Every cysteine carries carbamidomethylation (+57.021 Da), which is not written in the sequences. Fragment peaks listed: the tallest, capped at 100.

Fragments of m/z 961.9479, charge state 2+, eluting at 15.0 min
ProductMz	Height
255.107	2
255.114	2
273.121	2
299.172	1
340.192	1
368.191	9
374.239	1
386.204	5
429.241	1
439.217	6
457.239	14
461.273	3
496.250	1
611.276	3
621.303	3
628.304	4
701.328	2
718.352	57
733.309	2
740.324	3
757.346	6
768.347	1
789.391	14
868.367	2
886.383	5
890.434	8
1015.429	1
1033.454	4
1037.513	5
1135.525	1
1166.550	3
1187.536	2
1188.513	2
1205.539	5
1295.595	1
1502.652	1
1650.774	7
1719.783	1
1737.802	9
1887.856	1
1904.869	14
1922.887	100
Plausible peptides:
1) NASLAGNEEFTAPCSNIK, near certain, 99%
Theoretical neutral mass: 1921.8840 Da; Precursor error: -1.4 ppm; Share of listed intensity explained: 90%; Cleavages seen: 13 of 17; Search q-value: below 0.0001; Protein: Small ribosomal subunit protein uS8 (rpsH, B2UQM4); Residues the ladder does not order: N1-A2, G6-N7, N16-K18
Matched peaks: 255.107 -> b3-H2O+; 273.121 -> b3+; 368.191 -> b4-H2O+; 374.239 -> y3+; 386.204 -> b4+; 429.241 -> a5+; 457.239 -> b5+; 461.273 -> y4+; 496.250 -> b6-H2O+; 611.276 -> b7-NH3+; 621.303 -> y5+; 628.304 -> b7+; 701.328 -> y6-NH3+; 718.352 -> y6+; 740.324 -> b8-NH3+; 757.346 -> b8+; 789.391 -> y7+; 868.367 -> b9-H2O+; 886.383 -> b9+; 890.434 -> y8+; 1033.454 -> b10+; 1037.513 -> y9+; 1166.550 -> y10+; 1187.536 -> b12-H2O+; 1188.513 -> b12-NH3+; 1205.539 -> b12+; 1295.595 -> y11+; 1650.774 -> y15+; 1719.783 -> y16-H2O+; 1737.802 -> y16+; 1922.887 -> parent+

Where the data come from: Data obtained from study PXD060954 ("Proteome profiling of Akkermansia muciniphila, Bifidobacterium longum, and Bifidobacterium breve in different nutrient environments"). The sample under study is from Akkermansia muciniphila ATCC BAA-835. Experimental condition: strain: ATCC BAA-835; treatment: monoculture; medium: BHI base medium; material: cell pellet; time: 24 h. Proteins were cut into peptides with trypsin. The instrument used was timsTOF Pro.